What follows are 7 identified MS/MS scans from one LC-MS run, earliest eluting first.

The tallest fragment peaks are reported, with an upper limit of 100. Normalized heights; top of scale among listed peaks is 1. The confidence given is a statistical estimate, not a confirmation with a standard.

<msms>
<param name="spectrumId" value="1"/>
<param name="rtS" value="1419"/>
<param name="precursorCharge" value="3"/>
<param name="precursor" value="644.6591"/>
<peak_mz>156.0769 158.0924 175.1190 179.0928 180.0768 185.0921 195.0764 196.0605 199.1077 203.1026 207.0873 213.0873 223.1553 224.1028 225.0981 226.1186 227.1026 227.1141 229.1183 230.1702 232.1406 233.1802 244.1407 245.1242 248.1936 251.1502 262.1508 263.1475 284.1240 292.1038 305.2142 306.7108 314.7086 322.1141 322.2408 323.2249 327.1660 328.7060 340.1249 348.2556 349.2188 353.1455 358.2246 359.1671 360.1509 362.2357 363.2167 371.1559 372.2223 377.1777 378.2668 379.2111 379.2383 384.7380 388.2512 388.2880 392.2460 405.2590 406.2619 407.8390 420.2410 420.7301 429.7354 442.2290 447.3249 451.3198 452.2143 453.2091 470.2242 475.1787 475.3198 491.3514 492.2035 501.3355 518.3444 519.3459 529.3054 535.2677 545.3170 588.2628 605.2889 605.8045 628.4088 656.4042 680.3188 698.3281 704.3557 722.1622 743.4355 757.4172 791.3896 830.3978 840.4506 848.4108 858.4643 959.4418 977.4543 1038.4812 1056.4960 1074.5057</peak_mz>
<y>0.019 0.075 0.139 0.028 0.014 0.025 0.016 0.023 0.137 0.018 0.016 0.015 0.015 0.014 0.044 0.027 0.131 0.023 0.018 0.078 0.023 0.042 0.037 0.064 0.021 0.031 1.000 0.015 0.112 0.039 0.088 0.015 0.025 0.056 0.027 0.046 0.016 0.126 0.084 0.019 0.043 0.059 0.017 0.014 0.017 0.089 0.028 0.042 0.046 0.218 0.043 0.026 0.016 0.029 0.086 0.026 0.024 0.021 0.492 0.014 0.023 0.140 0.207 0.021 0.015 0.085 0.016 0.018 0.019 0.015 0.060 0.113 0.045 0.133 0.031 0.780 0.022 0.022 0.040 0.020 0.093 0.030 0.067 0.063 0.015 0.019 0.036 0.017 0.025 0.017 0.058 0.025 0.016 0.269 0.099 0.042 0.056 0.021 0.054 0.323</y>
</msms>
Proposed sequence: (+304.21)-TLHSDPEGSVIDDSR (prob. 0.99)
Calculated mass: 1930.9557 Da
Order not shown by the fragments: none
Peak annotations:
- 175.1190: y1
- 262.1508: y2
- 377.1777: y3
- 492.2035: y4
- 605.2889: y5
- 704.3557: y6
- 791.3896: y7
- 848.4108: y8
- 977.4543: y9
- 1074.5057: y10
- 406.2619: b1
- 519.3459: b2
- 656.4042: b3
- 328.7060: b3(2+)
- 743.4355: b4
- 372.2223: b4(2+)
- 858.4643: b5
- 429.7354: b5(2+)
- 158.0924: y1-NH3
- 244.1407: y2-H2O
- 245.1242: y2-NH3
- 359.1671: y3-H2O
- 360.1509: y3-NH3
- 475.1787: y4-NH3
- 588.2628: y5-NH3
- 830.3978: y8-H2O
- 959.4418: y9-H2O
- 1056.4960: y10-H2O
- 501.3355: b2-H2O
- 363.2167: b4-H2O(2+)
- 840.4506: b5-H2O
- 420.7301: b5-H2O(2+)
- 605.8045: b9-H2O(2+)
- 378.2668: a1
- 491.3514: a2
- 628.4088: a3
- 185.0921: int DP-CO
- 199.1077: int PE-CO
- 207.0873: int HS-H2O
- 213.0873: int DP
- 223.1553: int LH-CO
- 225.0981: int HS
- 227.1026: int PE
- 229.1183: int ID
- 251.1502: int LH
- 284.1240: int PEG
- 322.1141: int HSD-H2O
- 340.1249: int HSD
- 371.1559: int PEGS
- 453.2091: int LHSD
- 470.2242: int PEGSV
- 305.2142: tag ion

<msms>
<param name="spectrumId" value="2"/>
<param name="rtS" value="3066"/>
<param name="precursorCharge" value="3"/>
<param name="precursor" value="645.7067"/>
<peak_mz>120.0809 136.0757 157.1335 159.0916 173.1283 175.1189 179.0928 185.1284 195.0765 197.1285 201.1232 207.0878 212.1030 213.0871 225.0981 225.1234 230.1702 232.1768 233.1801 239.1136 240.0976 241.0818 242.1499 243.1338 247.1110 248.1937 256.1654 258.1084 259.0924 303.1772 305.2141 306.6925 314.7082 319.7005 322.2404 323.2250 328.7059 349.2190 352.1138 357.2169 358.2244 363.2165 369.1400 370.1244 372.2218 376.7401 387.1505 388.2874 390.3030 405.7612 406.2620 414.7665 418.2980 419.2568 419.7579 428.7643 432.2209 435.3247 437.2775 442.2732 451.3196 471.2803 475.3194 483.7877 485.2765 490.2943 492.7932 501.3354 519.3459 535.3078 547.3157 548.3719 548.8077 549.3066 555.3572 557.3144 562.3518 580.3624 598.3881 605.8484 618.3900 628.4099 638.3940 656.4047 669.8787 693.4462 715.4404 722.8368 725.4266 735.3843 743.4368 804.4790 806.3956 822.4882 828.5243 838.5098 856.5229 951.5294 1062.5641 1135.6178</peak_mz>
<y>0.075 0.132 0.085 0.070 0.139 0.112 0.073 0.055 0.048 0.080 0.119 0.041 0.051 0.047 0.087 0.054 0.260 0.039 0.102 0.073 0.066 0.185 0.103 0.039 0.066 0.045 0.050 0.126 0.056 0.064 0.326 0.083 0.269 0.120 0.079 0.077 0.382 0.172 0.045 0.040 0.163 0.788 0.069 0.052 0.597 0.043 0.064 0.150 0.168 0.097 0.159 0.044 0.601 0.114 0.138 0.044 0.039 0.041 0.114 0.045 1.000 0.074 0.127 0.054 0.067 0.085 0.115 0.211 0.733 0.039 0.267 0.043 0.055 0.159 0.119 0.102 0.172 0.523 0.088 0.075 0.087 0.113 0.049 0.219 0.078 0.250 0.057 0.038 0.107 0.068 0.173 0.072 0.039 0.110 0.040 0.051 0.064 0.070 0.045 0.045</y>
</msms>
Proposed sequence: (+304.21)-LTHSLQEELEK(+304.21) (prob. 0.99)
Calculated mass: 1934.0970 Da
Order not shown by the fragments: none
Peak annotations:
- 451.3196: y1
- 580.3624: y2
- 693.4462: y3
- 822.4882: y4
- 951.5294: y5
- 418.2980: b1
- 519.3459: b2
- 656.4047: b3
- 328.7059: b3(2+)
- 743.4368: b4
- 372.2218: b4(2+)
- 856.5229: b5
- 428.7643: b5(2+)
- 492.7932: b6(2+)
- 557.3144: b7(2+)
- 562.3518: y2-H2O
- 804.4790: y4-H2O
- 1062.5641: y6-NH3
- 501.3354: b2-H2O
- 638.3940: b3-H2O
- 319.7005: b3-H2O(2+)
- 725.4266: b4-H2O
- 363.2165: b4-H2O(2+)
- 838.5098: b5-H2O
- 419.7579: b5-H2O(2+)
- 483.7877: b6-H2O(2+)
- 390.3030: a1
- 628.4099: a3
- 715.4404: a4
- 828.5243: a5
- 173.1283: int SL-CO
- 201.1232: int SL
- 207.0878: int HS-H2O
- 225.0981: int HS
- 225.1234: int EL-H2O
- 239.1136: int TH
- 240.0976: int QE-H2O
- 241.0818: int EE-H2O
- 242.1499: int LQ
- 243.1338: int EL
- 258.1084: int QE
- 259.0924: int EE
- 369.1400: int QEE-H2O
- 387.1505: int QEE
- 305.2141: tag ion

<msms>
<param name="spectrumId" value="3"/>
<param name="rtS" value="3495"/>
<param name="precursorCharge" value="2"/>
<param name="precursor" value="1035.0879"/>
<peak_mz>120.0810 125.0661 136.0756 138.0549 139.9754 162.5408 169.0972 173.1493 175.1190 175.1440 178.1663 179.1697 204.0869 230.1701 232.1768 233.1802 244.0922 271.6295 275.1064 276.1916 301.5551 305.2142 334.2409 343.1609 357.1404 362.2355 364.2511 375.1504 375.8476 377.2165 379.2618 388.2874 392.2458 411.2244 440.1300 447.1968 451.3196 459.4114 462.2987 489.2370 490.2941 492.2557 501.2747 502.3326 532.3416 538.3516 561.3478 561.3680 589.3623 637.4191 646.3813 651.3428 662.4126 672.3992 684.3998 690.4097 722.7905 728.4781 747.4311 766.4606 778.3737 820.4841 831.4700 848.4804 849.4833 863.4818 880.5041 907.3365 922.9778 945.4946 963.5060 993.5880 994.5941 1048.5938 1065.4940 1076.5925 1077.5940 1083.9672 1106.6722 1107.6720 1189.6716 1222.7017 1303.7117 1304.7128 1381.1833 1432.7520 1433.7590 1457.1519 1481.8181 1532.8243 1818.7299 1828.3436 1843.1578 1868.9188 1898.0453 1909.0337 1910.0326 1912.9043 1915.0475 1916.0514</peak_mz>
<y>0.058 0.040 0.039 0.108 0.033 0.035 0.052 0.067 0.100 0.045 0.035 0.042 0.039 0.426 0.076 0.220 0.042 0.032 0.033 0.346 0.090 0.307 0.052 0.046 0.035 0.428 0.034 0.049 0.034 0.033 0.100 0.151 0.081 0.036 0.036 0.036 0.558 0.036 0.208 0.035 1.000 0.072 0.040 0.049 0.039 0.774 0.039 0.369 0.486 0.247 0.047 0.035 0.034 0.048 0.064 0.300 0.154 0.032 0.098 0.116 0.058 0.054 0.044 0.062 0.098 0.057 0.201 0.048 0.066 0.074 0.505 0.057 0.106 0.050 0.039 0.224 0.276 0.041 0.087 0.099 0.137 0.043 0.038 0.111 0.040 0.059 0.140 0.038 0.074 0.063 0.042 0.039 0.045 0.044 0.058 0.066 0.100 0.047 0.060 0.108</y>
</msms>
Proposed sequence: (+304.21)-GQVTGTDLINEVSK(+304.21) (prob. 0.99)
Calculated mass: 2068.1661 Da
Order not shown by the fragments: none
Peak annotations:
- 451.3196: y1
- 538.3516: y2
- 637.4191: y3
- 766.4606: y4
- 880.5041: y5
- 993.5880: y6
- 1106.6722: y7
- 362.2355: b1
- 490.2941: b2
- 589.3623: b3
- 690.4097: b4
- 747.4311: b5
- 848.4804: b6
- 963.5060: b7
- 1076.5925: b8
- 1189.6716: b9
- 1303.7117: b10
- 1432.7520: b11
- 863.4818: y5-NH3
- 672.3992: b4-H2O
- 945.4946: b7-H2O
- 334.2409: a1
- 462.2987: a2
- 561.3680: a3
- 662.4126: a4
- 820.4841: a6
- 1048.5938: a8
- 244.0922: int NE
- 343.1609: int NEV
- 375.1504: int TGTD
- 305.2142: tag ion
- 1077.5940: b8 13C
- 1107.6720: y7 13C

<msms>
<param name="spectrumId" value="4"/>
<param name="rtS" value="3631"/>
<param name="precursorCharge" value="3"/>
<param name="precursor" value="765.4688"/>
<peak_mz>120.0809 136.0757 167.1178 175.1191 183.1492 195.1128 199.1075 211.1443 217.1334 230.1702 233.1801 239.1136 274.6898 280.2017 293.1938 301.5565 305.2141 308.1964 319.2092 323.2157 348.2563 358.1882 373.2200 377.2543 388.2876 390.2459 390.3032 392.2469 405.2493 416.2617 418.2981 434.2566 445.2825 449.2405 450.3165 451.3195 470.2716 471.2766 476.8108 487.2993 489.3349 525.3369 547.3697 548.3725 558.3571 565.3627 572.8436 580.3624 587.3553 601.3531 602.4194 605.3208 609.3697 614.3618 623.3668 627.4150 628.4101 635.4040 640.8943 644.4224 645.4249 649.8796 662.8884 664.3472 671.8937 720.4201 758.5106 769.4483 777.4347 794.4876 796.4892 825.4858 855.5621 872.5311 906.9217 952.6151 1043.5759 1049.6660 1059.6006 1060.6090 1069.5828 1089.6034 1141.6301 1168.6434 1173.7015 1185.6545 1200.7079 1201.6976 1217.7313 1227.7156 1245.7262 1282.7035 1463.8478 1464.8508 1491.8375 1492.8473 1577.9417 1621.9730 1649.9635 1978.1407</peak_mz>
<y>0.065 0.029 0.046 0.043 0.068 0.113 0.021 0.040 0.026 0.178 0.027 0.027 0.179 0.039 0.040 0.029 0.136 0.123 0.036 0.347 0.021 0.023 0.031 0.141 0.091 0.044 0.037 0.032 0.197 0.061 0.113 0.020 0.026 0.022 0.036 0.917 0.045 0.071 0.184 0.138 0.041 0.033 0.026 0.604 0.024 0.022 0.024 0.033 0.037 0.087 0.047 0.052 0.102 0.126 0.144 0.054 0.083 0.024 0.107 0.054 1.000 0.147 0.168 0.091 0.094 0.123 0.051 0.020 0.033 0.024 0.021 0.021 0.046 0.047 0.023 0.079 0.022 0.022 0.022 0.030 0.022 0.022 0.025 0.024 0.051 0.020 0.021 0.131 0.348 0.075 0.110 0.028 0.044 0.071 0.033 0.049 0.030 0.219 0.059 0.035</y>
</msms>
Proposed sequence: (+304.21)-LARPFPTGTPPPLPPK(+304.21) (prob. 0.99)
Calculated mass: 2293.3808 Da
Order not shown by the fragments: R3-F5, P6-G8
Peak annotations:
- 451.3195: y1
- 548.3725: y2
- 274.6898: y2(2+)
- 758.5106: y4
- 855.5621: y5
- 952.6151: y6
- 476.8108: y6(2+)
- 1049.6660: y7
- 525.3369: y7(2+)
- 418.2981: b1
- 489.3349: b2
- 445.2825: b5(2+)
- 572.8436: b8(2+)
- 1245.7262: b9
- 623.3668: b9(2+)
- 671.8937: b10(2+)
- 720.4201: b11(2+)
- 1649.9635: b13
- 825.4858: b13(2+)
- 627.4150: y3-H2O
- 628.4101: b3-NH3
- 872.5311: b5-NH3
- 1227.7156: b9-H2O
- 614.3618: b9-H2O(2+)
- 662.8884: b10-H2O(2+)
- 390.3032: a1
- 1217.7313: a9
- 1621.9730: a13
- 167.1178: int PP-CO
- 183.1492: int PL-CO
- 195.1128: int PP
- 199.1075: int PT
- 211.1443: int PL
- 308.1964: int PPL
- 405.2493: int PPPL
- 120.0809: Imm-F
- 305.2141: tag ion

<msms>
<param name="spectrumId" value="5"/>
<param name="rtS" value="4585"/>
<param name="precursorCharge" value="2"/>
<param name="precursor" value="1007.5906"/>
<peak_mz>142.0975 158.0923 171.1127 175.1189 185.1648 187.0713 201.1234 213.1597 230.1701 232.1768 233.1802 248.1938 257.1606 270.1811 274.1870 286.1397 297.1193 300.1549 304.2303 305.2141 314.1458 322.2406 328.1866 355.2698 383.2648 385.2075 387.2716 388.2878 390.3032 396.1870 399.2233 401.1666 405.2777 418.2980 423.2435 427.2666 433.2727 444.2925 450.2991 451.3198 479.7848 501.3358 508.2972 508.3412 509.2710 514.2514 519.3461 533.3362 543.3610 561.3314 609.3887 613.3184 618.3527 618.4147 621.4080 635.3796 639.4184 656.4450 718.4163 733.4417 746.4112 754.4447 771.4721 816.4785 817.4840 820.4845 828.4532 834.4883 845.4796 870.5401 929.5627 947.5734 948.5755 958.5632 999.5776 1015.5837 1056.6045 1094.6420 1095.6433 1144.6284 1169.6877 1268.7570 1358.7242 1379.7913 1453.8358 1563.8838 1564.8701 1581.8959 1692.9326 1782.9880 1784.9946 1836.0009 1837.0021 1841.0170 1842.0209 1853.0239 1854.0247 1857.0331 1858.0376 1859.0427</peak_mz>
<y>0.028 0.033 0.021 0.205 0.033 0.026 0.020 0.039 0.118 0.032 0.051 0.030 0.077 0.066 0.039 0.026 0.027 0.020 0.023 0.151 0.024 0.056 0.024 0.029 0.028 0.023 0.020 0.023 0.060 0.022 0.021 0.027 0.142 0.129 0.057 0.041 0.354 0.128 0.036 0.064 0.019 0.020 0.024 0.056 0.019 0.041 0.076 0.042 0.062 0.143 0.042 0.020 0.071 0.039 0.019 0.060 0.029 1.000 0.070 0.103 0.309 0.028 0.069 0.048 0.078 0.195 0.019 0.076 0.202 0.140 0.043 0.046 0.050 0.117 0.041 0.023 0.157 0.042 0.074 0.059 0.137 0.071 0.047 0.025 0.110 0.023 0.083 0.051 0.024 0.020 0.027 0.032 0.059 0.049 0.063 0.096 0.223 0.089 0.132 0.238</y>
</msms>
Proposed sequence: (+304.21)-QQGQVLGEVDLVGIVR (prob. 0.90)
Calculated mass: 2013.1543 Da
Order not shown by the fragments: none
Peak annotations:
- 175.1189: y1
- 274.1870: y2
- 387.2716: y3
- 444.2925: y4
- 543.3610: y5
- 656.4450: y6
- 771.4721: y7
- 870.5401: y8
- 999.5776: y9
- 1056.6045: y10
- 1169.6877: y11
- 1268.7570: y12
- 1453.8358: y14
- 1581.8959: y15
- 433.2727: b1
- 561.3314: b2
- 618.3527: b3
- 746.4112: b4
- 845.4796: b5
- 958.5632: b6
- 1015.5837: b7
- 1144.6284: b8
- 1358.7242: b10
- 158.0923: y1-NH3
- 257.1606: y2-NH3
- 427.2666: y4-NH3
- 639.4184: y6-NH3
- 754.4447: y7-NH3
- 1379.7913: y13-NH3
- 718.4163: y14-H2O(2+)
- 1563.8838: y15-H2O
- 1564.8701: y15-NH3
- 828.4532: b5-NH3
- 405.2777: a1
- 533.3362: a2
- 817.4840: a5
- 171.1127: int LG
- 185.1648: int VL-CO
- 187.0713: int GE
- 213.1597: int VL
- 270.1811: int VLG
- 286.1397: int GEV
- 300.1549: int LGE
- 314.1458: int QGQ
- 328.1866: int VDL
- 383.2648: int LVGI
- 385.2075: int DLVG
- 399.2233: int VLGE
- 401.1666: int GEVD
- 305.2141: tag ion
Likely also present: (+304.21)-LTVDTIFVPNTGK(+304.21) (2+), giving y1 451.3198, y2 508.3412, b2 519.3461, y3 609.3887, b3 618.4147, b4 733.4417, y5 820.4845, b5 834.4883, b6 947.5734, b7 1094.6420

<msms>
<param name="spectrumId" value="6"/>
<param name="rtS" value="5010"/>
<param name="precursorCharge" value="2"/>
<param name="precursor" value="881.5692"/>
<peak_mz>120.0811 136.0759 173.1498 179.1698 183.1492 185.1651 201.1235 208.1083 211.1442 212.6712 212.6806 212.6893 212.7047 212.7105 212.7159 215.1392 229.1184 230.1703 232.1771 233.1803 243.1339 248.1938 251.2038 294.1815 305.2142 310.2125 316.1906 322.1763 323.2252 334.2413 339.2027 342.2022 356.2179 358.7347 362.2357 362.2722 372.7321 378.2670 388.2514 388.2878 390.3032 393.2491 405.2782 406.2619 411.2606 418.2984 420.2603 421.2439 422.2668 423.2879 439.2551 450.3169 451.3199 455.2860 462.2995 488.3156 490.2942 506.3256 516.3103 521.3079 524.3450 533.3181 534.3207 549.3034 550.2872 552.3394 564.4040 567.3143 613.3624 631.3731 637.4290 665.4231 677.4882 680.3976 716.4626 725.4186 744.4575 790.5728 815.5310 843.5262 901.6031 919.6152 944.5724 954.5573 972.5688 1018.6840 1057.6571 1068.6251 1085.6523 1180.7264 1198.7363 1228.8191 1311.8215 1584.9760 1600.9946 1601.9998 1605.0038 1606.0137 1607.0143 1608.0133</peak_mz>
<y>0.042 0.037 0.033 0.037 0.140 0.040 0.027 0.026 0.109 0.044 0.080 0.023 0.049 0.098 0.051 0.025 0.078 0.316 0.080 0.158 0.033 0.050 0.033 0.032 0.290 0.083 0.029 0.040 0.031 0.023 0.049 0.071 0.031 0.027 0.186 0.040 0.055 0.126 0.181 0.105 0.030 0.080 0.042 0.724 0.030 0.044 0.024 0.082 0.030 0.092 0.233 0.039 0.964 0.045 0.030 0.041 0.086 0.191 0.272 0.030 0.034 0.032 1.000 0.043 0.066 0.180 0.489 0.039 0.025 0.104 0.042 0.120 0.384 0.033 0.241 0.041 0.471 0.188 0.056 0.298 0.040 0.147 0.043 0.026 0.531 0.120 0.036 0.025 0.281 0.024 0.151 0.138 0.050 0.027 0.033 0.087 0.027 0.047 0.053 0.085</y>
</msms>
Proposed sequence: (+304.21)-TQPIVEILLK(+304.21) (prob. 0.99)
Calculated mass: 1761.1261 Da
Order not shown by the fragments: none
Peak annotations:
- 451.3199: y1
- 564.4040: y2
- 677.4882: y3
- 790.5728: y4
- 919.6152: y5
- 1018.6840: y6
- 1228.8191: y8
- 406.2619: b1
- 534.3207: b2
- 631.3731: b3
- 744.4575: b4
- 843.5262: b5
- 972.5688: b6
- 1085.6523: b7
- 1198.7363: b8
- 1311.8215: b9
- 901.6031: y5-H2O
- 516.3103: b2-H2O
- 613.3624: b3-H2O
- 954.5573: b6-H2O
- 1068.6251: b7-NH3
- 1180.7264: b8-H2O
- 378.2670: a1
- 506.3256: a2
- 716.4626: a4
- 815.5310: a5
- 944.5724: a6
- 1057.6571: a7
- 183.1492: int PI-CO
- 201.1235: int VE-CO
- 211.1442: int PI
- 215.1392: int EI-CO
- 229.1184: int VE
- 243.1339: int EI
- 310.2125: int PIV
- 339.2027: int QPI
- 342.2022: int IVE
- 356.2179: int EIL
- 439.2551: int PIVE
- 455.2860: int IVEI
- 552.3394: int PIVEI
- 665.4231: int PIVEIL
- 305.2142: tag ion

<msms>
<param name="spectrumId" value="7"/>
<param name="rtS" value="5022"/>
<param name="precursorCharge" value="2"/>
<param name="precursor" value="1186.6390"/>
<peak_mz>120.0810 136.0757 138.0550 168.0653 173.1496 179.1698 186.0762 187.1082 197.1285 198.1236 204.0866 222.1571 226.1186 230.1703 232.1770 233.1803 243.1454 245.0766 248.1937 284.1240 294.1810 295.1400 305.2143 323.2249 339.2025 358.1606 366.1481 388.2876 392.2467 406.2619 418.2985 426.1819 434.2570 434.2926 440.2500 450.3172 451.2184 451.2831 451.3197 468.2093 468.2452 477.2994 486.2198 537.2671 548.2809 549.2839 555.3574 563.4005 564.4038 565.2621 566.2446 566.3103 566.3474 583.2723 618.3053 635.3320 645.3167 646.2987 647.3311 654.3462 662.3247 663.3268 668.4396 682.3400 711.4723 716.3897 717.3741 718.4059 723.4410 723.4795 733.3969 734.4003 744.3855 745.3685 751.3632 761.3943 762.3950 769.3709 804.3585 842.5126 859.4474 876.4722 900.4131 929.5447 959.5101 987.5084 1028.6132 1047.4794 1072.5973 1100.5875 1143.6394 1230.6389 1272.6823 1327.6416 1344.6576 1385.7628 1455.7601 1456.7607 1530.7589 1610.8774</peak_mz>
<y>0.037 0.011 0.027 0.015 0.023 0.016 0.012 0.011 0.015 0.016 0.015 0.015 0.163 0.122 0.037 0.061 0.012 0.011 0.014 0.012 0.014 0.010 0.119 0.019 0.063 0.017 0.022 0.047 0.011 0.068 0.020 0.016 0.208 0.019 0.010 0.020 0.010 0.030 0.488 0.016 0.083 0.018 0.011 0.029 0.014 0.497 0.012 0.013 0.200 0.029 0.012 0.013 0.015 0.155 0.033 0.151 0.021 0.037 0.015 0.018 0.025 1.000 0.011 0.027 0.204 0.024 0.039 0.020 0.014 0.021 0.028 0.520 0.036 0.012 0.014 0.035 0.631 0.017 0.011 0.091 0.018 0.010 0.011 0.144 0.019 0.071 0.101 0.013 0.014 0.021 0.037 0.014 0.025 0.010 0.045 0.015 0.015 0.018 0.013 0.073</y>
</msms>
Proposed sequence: (+304.21)-EDNVPQLEDVSMFLK(+304.21) (prob. 0.99)
Calculated mass: 2371.2590 Da
Order not shown by the fragments: none
Peak annotations:
- 451.3197: y1
- 564.4038: y2
- 711.4723: y3
- 842.5126: y4
- 929.5447: y5
- 1028.6132: y6
- 1143.6394: y7
- 1272.6823: y8
- 1385.7628: y9
- 1610.8774: y11
- 434.2570: b1
- 549.2839: b2
- 663.3268: b3
- 762.3950: b4
- 859.4474: b5
- 987.5084: b6
- 1100.5875: b7
- 1344.6576: b9
- 1530.7589: b11
- 434.2926: y1-NH3
- 645.3167: b3-H2O
- 646.2987: b3-NH3
- 744.3855: b4-H2O
- 745.3685: b4-NH3
- 1327.6416: b9-NH3
- 406.2619: a1
- 635.3320: a3
- 734.4003: a4
- 959.5101: a6
- 1072.5973: a7
- 187.1082: int VS
- 197.1285: int VP
- 198.1236: int PQ-CO
- 226.1186: int PQ
- 245.0766: int ED
- 339.2025: int PQL
- 358.1606: int LED
- 366.1481: int SMF
- 468.2452: int PQLE
- 486.2198: int QLED
- 583.2723: int PQLED
- 682.3400: int PQLEDV
- 120.0810: Imm-F
- 305.2143: tag ion

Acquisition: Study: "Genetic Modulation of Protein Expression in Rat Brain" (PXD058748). Source species: Rattus norvegicus. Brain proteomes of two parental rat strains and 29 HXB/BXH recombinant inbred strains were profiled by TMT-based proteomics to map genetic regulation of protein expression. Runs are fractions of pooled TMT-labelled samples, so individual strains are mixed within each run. Digestion: trypsin. Measured on Orbitrap Fusion (HCD).